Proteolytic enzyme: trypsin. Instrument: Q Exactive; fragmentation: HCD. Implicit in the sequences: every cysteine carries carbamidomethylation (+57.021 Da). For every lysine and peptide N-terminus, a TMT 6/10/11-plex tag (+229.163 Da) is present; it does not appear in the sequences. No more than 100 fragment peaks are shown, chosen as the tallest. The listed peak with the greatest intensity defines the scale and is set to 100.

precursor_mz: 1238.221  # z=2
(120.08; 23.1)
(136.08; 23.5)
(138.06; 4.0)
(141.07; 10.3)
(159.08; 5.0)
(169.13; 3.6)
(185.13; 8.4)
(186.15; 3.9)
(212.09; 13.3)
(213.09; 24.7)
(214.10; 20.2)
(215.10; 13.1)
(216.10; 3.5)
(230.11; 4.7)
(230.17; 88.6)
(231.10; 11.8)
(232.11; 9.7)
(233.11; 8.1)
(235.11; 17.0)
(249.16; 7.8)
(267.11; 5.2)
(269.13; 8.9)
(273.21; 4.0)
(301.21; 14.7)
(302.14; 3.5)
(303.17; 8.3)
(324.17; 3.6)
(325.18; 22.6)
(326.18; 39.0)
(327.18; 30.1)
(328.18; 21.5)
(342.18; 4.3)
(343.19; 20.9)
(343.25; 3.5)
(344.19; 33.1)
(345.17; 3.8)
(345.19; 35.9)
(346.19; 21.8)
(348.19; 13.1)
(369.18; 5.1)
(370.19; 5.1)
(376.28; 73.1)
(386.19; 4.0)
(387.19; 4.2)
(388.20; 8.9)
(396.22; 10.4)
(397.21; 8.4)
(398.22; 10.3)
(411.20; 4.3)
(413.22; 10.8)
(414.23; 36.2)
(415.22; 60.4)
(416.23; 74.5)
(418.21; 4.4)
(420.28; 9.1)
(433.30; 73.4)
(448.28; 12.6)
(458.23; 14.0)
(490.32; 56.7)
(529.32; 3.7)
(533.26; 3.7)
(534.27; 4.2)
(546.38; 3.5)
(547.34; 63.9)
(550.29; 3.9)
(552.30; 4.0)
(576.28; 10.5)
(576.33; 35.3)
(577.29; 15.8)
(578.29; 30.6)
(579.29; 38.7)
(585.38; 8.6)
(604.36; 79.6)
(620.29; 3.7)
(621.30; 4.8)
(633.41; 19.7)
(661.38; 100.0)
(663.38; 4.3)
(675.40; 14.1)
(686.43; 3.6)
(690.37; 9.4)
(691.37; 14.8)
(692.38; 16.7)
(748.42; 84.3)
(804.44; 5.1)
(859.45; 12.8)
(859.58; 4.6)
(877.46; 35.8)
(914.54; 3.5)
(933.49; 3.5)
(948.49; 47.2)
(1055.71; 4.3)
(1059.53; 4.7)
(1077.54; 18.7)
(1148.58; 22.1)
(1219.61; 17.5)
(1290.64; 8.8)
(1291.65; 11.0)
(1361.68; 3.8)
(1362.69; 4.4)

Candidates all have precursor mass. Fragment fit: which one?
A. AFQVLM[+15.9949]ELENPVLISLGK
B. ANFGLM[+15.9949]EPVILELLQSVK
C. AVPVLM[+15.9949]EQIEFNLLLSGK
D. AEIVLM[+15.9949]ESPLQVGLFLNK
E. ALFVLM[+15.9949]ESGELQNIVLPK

Pick A, AFQVLM[+15.9949]ELENPVLISLGK.

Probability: 99%
Fragment ions: 120.08: imm(F), 230.17: tag ion, 273.21: a1+, 301.21: b1+, 376.28: y1+, 420.28: a2+, 433.30: y2+, 448.28: b2+, 546.38: y3+, 576.33: b3+, 585.38: y9++, 633.41: y4+, 675.40: b4+, 859.58: y6+, 1055.71: y8+